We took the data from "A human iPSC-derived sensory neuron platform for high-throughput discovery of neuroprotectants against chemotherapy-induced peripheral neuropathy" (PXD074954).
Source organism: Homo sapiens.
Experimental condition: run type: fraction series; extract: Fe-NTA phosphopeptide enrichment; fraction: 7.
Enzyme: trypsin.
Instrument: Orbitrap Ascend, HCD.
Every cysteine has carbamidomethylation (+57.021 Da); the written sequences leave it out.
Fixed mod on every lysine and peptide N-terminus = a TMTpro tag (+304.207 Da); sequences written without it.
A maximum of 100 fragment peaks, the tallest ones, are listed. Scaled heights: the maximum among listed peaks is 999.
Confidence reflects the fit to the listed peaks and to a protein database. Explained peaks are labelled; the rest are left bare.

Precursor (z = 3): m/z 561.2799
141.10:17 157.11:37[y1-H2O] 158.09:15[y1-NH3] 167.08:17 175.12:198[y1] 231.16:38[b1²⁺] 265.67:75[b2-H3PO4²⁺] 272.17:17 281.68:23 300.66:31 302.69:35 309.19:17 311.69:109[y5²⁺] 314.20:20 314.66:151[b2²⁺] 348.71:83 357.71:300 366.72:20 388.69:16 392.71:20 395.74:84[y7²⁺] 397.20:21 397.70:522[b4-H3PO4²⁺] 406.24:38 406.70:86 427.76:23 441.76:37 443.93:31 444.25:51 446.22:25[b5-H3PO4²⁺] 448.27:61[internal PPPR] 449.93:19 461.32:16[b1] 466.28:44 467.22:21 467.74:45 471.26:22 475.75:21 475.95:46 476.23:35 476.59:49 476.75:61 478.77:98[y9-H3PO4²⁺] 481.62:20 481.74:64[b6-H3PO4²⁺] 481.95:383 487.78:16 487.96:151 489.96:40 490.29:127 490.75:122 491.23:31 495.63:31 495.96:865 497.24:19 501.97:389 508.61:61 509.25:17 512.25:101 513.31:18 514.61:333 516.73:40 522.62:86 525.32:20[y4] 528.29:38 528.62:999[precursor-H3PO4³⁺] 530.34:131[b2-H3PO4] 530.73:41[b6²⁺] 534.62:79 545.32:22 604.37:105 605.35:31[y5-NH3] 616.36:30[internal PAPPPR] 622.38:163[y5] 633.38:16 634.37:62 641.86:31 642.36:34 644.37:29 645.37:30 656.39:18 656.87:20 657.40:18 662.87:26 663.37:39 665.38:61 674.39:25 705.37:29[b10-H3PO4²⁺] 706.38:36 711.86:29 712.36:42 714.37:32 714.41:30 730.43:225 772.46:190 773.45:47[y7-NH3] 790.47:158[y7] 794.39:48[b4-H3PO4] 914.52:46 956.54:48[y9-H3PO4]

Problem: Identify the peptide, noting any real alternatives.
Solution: RS(ph)PS(ph)PAPPPRR
Conf.: 99%

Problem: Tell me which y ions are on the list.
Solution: y1, y4, y5 and y7.

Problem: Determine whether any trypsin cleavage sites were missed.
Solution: Missed cleavages: 2; C-terminal to R1 and R10.

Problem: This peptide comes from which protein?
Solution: Serine/arginine repetitive matrix protein 1 (SRRM1, Q8IYB3), residues 559 to 569.